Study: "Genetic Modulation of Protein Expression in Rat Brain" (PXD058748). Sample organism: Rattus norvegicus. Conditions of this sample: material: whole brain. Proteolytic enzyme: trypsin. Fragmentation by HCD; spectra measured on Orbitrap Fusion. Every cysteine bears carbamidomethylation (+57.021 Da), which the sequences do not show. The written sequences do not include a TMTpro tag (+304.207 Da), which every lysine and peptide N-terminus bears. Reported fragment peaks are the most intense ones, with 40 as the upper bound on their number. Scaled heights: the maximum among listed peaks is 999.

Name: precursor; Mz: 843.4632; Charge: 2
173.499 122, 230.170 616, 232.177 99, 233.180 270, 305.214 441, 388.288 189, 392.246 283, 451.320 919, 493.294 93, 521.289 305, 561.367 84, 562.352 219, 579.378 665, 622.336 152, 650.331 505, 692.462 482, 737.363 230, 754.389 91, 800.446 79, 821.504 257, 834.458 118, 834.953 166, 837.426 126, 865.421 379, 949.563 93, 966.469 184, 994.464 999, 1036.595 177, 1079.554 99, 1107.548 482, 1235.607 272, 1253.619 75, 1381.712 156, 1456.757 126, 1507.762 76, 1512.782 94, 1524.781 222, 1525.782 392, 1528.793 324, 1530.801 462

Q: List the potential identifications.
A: SEESQEIQK [almost certain]

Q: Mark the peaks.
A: y1 at 451.320, y2 at 579.378, y3 at 692.462, y4 at 821.504, y5 at 949.563, y6 at 1036.595, b1 at 392.246, b2 at 521.289, b3 at 650.331, b4 at 737.363, b5 at 865.421, b6 at 994.464, b7 at 1107.548, b8 at 1235.607, y2-18 at 561.367, y2-17 at 562.352, a2 at 493.294, a3 at 622.336, a5 at 837.426, a6 at 966.469, a7 at 1079.554, p-18(2+) at 834.458, p-17(2+) at 834.953, whole tag at 305.214

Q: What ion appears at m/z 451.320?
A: m/z 451.320 is y1: the last residue (K), charge 1+.

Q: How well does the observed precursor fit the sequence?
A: From the calculated m/z, 843.4637, an error of -0.6 ppm follows.